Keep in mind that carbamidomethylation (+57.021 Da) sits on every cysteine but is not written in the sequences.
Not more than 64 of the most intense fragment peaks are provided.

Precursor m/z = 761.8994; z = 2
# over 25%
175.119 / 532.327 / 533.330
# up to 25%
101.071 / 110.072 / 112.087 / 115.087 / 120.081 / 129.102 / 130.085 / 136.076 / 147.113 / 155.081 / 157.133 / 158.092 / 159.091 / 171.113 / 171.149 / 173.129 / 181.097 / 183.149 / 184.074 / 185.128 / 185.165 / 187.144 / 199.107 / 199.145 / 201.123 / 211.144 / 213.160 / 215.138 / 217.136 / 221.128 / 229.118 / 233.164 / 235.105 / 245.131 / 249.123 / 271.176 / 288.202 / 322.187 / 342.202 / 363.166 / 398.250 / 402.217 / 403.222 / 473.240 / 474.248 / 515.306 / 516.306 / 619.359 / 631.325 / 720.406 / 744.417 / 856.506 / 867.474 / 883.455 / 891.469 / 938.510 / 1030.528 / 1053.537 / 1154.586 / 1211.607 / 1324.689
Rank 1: PTLGTDAFTFSPIR
P(correct): 99%
Error: +1.0 ppm
Explained intensity: 30%
Backbone bonds with an ion: 10 of 13
From protein: Thiamine thiazole synthase (NCU06110, Q1K6I4)
Protein positions: 45-58
Species: Neurospora crassa
Observed mass: 1521.784 Da
Order not shown by the fragments: P1-T2, F10-P12
Assignments:
175.119: y_1
120.081: immonium F
271.176: y_2-NH3
181.097: b_2-H2O
171.113: a_2
199.107: b_2
938.510: y_8
1211.607: y_11
158.092: y_1-NH3
867.474: y_7
720.406: y_6
1053.537: y_9
1324.689: y_12
288.202: y_2
112.087: immonium R-NH3
1154.586: y_10
619.359: y_5

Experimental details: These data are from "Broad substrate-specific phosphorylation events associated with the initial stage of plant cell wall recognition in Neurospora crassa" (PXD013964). Sample from Neurospora crassa. Experimental condition: strain: FGSC 2489; genotype: wild type; medium: Vogel's salts, pre-grown on 2% sucrose; treatment: glucomannodextrins; dose: 2 mM; time: 2 minute. Cleavage enzyme: trypsin. Instrument | Q Exactive.